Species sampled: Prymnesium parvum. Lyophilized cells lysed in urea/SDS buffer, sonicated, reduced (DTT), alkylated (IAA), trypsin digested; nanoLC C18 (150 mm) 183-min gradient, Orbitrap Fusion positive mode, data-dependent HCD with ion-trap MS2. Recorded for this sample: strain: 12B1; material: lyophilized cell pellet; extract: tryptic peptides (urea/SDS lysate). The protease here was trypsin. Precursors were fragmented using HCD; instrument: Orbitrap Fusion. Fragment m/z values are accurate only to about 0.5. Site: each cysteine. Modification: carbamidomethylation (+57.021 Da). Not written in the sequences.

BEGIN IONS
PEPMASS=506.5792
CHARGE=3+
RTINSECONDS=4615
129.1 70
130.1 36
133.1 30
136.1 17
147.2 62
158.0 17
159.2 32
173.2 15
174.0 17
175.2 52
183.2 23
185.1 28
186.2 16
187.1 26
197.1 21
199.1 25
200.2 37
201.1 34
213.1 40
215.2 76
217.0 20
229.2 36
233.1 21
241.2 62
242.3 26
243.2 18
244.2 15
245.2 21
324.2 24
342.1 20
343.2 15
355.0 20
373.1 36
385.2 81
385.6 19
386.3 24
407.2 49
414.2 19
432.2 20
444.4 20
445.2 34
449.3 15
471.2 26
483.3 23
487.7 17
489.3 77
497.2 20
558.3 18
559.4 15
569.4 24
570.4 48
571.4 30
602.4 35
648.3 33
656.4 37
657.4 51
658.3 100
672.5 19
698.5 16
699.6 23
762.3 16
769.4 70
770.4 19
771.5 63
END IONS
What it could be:
- EVIMAPDCIGEGVK, 99%
PTMs: only the fixed ones | Chemical formula: C64H108N16O22S2 | Monoisotopic mass: 1516.7266 Da | Mass error: -7.1 ppm | Cleavages seen: 8 of 13 | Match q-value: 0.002 | Protein match: Phosphoglycerate kinase (AB1Y20_022475, A0AB34JJ34) | Residues: 174-187 | Order not fixed by the main ion series: E1-V2, M4-A5, P6-D7, E11-V13
Fragment annotation:
m/z 489.3: y5
m/z 129.1: y1-H2O
m/z 147.2: y1
m/z 229.2: b2
m/z 602.4: y6
m/z 324.2: b3-H2O
m/z 245.2: y5²⁺
m/z 432.2: y4
m/z 342.1: b3
m/z 487.7: y9²⁺
m/z 762.3: y7